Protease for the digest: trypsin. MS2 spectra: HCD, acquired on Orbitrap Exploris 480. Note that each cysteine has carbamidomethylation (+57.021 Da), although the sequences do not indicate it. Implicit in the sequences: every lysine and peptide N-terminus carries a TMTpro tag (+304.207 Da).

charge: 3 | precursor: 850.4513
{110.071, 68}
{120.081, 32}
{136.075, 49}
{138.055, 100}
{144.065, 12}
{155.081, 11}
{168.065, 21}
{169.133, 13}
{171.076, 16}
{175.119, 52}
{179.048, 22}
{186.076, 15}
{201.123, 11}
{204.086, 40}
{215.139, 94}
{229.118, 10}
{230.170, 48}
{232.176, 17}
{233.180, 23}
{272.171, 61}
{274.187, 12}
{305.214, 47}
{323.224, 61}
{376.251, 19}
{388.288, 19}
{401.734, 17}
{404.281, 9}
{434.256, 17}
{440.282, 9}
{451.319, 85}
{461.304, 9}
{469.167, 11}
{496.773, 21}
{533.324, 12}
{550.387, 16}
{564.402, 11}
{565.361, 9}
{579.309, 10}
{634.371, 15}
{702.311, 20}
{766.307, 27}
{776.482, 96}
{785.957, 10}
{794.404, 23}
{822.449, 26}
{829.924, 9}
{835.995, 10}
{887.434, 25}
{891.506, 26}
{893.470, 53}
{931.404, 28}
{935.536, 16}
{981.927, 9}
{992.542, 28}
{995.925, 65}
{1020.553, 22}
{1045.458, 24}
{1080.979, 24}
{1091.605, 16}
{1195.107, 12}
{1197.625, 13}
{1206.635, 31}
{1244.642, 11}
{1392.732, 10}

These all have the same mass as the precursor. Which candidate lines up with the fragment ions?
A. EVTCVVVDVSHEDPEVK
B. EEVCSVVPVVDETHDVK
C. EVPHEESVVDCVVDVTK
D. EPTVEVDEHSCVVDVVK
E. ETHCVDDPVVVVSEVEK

A (EVTCVVVDVSHEDPEVK). Series b and y, matched ions: 18 for A, 4 for B, 3 for C, 3 for D and 2 for E.

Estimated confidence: 99%
Matched peaks: y(1) at 451.319, y(2) at 550.387, y(4) at 776.482, y(5) at 891.506, y(6) at 1020.553, y(7)++ at 579.309, y(8) at 1244.642, b(1) at 434.256, b(2) at 533.324, b(3) at 634.371, b(4) at 794.404, b(5) at 893.470, b(6) at 992.542, b(7) at 1091.605, b(8) at 1206.635, b(10) at 1392.732, b(12)++ at 829.924, b(13)++ at 887.434, internal SHED at 469.167, imm(H) at 110.071, intact tag at 305.214